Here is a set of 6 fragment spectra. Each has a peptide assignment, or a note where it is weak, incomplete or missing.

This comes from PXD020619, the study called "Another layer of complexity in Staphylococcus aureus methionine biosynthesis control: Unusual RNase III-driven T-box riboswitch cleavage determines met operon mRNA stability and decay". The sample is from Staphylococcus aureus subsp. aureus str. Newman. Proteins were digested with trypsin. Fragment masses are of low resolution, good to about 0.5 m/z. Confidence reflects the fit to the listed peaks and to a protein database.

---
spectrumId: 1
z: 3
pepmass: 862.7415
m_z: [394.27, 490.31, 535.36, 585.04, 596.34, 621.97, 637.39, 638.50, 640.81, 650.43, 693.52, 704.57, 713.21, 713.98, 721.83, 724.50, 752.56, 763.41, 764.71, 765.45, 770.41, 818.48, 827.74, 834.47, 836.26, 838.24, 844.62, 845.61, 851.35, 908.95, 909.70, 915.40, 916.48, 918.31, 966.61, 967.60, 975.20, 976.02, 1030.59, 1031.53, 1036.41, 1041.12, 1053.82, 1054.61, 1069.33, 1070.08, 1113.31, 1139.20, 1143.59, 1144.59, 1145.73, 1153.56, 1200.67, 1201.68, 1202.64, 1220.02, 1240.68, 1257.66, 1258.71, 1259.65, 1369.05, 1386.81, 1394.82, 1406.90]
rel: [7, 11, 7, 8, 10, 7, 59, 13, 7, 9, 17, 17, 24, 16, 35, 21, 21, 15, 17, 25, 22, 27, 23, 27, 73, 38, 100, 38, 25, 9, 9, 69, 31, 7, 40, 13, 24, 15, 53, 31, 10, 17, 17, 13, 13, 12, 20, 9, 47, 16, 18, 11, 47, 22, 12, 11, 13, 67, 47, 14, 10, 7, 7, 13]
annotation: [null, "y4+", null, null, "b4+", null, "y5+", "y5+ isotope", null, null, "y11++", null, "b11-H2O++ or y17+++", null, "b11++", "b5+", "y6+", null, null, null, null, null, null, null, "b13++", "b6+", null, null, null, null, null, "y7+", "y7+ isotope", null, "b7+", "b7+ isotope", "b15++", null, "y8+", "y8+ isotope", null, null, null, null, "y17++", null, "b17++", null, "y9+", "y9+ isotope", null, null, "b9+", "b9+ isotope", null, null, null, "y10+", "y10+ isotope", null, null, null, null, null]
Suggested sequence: YERFQNQSFKNLDYDFESVR via the M+1 peak
Confidence: near certain

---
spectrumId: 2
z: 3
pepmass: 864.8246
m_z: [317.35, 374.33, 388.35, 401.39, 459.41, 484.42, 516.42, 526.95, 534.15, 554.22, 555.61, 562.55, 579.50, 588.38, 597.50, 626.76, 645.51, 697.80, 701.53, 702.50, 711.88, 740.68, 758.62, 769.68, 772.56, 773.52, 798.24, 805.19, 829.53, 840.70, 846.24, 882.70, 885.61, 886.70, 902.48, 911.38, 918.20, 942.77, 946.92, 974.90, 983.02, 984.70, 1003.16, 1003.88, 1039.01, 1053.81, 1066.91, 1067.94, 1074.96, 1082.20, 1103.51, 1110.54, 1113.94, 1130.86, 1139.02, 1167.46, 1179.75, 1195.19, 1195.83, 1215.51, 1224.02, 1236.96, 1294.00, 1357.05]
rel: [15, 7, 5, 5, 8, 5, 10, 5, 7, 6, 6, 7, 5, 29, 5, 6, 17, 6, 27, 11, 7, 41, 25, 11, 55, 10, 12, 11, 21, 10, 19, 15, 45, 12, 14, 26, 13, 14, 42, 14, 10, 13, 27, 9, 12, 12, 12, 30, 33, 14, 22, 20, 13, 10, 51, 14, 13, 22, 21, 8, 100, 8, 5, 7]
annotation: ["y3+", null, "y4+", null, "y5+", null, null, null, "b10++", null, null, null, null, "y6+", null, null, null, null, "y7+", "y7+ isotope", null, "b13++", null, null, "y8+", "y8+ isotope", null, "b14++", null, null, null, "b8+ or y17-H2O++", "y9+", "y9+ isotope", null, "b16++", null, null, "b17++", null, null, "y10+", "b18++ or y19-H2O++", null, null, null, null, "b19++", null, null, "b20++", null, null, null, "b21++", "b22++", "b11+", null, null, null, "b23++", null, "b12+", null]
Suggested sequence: KVVQDQIALAINE(cam)EVLALEAAGIK
Confidence: long shot
Also possible: KVVQDQIALAINEE(cam)VLALEAAGIK, long shot

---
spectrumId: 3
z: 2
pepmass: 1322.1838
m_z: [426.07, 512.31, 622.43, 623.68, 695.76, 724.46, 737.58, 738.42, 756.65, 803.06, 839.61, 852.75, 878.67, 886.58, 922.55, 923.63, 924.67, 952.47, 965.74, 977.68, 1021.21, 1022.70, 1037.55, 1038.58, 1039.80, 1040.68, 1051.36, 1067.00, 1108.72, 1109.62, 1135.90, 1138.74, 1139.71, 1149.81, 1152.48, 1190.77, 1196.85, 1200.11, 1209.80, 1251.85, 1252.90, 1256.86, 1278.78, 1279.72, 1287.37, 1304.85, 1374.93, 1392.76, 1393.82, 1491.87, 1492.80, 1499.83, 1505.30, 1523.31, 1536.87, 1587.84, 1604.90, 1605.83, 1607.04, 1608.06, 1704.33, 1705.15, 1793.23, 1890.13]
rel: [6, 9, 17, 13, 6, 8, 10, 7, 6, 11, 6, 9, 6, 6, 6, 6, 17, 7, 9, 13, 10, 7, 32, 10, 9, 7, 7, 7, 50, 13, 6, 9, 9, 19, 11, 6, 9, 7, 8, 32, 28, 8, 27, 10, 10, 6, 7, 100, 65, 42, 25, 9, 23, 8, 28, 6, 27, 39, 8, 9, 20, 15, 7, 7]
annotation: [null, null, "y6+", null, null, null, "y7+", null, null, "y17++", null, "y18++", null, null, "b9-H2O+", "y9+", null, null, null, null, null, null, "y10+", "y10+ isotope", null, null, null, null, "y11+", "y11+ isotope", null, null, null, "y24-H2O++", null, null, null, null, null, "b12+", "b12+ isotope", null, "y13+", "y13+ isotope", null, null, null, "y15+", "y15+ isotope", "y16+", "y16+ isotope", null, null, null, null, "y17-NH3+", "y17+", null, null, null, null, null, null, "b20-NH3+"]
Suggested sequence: DIVAESPDLVIVGGGIANADDPVEAAK(+8)
Confidence: very likely

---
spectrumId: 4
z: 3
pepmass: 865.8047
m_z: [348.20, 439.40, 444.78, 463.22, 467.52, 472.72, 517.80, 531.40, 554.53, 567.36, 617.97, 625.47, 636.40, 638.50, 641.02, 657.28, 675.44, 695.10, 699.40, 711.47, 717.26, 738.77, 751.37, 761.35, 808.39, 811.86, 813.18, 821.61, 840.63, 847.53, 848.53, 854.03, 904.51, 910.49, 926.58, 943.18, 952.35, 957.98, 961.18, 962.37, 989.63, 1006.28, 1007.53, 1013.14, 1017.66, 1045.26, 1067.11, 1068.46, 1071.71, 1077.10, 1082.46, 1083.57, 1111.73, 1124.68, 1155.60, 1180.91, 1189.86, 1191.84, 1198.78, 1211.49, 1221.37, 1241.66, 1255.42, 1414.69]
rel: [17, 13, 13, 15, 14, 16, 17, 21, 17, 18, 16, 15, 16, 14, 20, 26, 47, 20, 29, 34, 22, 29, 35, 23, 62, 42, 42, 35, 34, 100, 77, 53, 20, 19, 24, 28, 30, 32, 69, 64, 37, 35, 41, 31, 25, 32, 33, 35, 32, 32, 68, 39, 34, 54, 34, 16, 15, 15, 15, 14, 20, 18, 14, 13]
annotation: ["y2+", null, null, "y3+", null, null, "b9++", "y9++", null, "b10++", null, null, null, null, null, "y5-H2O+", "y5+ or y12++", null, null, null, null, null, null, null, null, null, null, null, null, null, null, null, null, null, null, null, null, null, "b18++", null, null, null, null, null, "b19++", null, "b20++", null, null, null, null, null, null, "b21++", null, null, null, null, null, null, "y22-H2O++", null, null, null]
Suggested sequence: K(+8)QLVDEIAEVLSNSVSTVIVDYR(+10)
Confidence: very likely

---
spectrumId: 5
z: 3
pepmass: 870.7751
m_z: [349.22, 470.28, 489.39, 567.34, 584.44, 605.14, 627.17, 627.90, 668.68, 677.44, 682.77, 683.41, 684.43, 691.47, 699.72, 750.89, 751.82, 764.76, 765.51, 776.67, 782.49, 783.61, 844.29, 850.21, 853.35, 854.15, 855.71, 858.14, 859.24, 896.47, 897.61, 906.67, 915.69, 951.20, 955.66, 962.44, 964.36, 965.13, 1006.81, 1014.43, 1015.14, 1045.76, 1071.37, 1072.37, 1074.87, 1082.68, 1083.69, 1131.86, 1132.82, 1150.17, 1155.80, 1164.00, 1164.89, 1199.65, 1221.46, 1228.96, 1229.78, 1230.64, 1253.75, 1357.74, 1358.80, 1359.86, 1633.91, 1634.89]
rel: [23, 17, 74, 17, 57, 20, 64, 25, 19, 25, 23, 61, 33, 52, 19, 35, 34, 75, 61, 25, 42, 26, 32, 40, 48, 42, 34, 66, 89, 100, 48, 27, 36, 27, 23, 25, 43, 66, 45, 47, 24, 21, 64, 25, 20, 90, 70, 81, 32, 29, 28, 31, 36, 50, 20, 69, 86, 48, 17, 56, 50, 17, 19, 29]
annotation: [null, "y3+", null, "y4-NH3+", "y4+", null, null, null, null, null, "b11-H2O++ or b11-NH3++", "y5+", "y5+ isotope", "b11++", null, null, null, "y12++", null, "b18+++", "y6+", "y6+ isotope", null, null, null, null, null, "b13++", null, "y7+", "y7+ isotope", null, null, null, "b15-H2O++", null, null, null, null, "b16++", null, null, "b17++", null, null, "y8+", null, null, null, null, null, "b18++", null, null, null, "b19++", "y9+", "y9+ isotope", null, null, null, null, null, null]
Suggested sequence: YQNK(+8)R(+10)PDYINAFWNVVNWEK(+8)
Confidence: near certain

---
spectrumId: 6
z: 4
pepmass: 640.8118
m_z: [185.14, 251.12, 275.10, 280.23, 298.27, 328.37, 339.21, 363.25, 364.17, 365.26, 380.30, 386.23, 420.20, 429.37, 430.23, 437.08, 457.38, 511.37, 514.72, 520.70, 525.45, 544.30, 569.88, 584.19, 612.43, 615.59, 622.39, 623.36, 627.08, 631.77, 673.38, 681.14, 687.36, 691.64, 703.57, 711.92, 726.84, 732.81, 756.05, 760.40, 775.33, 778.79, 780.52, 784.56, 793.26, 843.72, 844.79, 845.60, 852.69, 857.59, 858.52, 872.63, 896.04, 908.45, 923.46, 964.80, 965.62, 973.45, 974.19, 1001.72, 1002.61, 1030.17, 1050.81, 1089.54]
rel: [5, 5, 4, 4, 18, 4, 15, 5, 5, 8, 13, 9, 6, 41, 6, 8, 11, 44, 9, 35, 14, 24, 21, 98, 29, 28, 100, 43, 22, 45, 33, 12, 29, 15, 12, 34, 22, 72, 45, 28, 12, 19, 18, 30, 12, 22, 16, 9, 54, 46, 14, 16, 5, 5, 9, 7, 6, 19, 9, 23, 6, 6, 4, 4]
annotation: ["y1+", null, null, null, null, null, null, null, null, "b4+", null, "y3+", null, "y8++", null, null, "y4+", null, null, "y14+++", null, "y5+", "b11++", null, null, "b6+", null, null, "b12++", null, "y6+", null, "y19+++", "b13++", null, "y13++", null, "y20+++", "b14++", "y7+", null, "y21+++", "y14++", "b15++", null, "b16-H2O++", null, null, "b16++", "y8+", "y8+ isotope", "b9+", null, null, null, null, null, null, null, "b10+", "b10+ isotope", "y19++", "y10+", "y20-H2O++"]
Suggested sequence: GGIHHITGVEHNEEGK(+8)PSESASNR(+10)
Confidence: near certain